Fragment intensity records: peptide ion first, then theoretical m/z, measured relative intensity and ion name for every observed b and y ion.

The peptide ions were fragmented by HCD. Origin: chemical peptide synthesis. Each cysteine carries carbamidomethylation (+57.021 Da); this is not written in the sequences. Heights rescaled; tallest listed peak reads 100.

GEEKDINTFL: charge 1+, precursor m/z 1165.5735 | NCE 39
x=187.071 y=46.1 = b2
x=279.170 y=6.3 = y2
x=316.114 y=15.9 = b3
x=444.209 y=17.4 = b4
x=559.236 y=100.0 = b5
x=672.320 y=16.8 = b6

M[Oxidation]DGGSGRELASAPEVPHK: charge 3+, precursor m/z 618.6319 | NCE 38
x=147.113 y=10.0 = y1
x=263.070 y=18.2 = b2
x=284.172 y=28.6 = y2
x=320.091 y=2.3 = b3
x=353.698 y=21.3 = y6²⁺
x=381.224 y=100.0 = y3
x=403.659 y=6.4 = b8²⁺
x=460.201 y=4.1 = b9²⁺
x=480.293 y=16.4 = y4
x=609.336 y=4.8 = y5
x=706.388 y=31.9 = y6
x=777.425 y=2.1 = y7
x=796.413 y=7.7 = y16²⁺
x=806.310 y=6.2 = b8
x=853.926 y=5.2 = y17²⁺
x=919.394 y=2.0 = b9
x=935.495 y=2.4 = y9
x=1077.463 y=1.8 = b11
x=1148.500 y=2.1 = b12

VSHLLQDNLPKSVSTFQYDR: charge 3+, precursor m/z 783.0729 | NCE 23
x=175.119 y=16.6 = y1
x=324.167 y=22.0 = b3
x=437.251 y=27.7 = b4
x=550.335 y=17.9 = b5
x=664.336 y=62.7 = y11²⁺
x=716.401 y=56.0 = b13²⁺
x=777.899 y=28.0 = y13²⁺
x=835.413 y=21.4 = y14²⁺
x=899.442 y=47.1 = y15²⁺
x=916.416 y=48.1 = y7
x=955.984 y=100.0 = y16²⁺
x=1012.526 y=62.7 = y17²⁺
x=1020.547 y=22.7 = b9

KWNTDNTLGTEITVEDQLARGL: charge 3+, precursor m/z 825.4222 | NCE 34
x=132.102 y=37.6 = y1
x=189.123 y=15.1 = y2
x=345.224 y=51.5 = y3
x=416.262 y=67.4 = y4
x=430.698 y=8.8 = b7²⁺
x=515.751 y=12.4 = b9²⁺
x=529.346 y=25.1 = y5
x=566.275 y=13.6 = b10²⁺
x=645.299 y=13.6 = b5
x=657.404 y=50.2 = y6
x=737.862 y=9.6 = b13²⁺
x=772.431 y=70.4 = y7
x=860.390 y=33.9 = b7
x=901.474 y=100.0 = y8
x=915.484 y=21.9 = y17²⁺
x=973.461 y=29.2 = b17²⁺
x=973.474 y=29.2 = b8
x=1000.542 y=51.3 = y9
x=1030.495 y=29.7 = b9
x=1101.590 y=55.4 = y10
x=1214.674 y=19.3 = y11
x=1260.585 y=24.7 = b11

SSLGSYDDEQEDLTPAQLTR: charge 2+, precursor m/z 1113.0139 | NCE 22
x=175.119 y=4.6 = y1
x=276.167 y=7.2 = y2
x=345.177 y=1.4 = b4
x=389.251 y=10.1 = y3
x=432.209 y=2.3 = b5
x=517.309 y=6.5 = y4
x=588.346 y=1.8 = y5
x=595.272 y=2.1 = b6
x=685.399 y=100.0 = y6
x=710.299 y=3.9 = b7
x=786.447 y=31.7 = y7
x=825.326 y=3.6 = b8
x=897.413 y=1.5 = y15²⁺
x=899.531 y=7.1 = y8
x=940.929 y=1.6 = y16²⁺
x=954.369 y=3.1 = b9
x=969.440 y=4.5 = y17²⁺
x=1014.558 y=11.0 = y9
x=1025.982 y=7.9 = y18²⁺
x=1082.427 y=4.3 = b10
x=1143.600 y=8.3 = y10
x=1211.470 y=4.4 = b11
x=1271.659 y=7.0 = y11
x=1326.497 y=3.9 = b12
x=1400.702 y=3.5 = y12
x=1439.581 y=6.4 = b13
x=1515.729 y=3.7 = y13
x=1540.629 y=14.3 = b14
x=1630.755 y=5.7 = y14
x=1708.718 y=0.7 = b16
x=1793.819 y=1.6 = y15
x=1836.777 y=1.0 = b17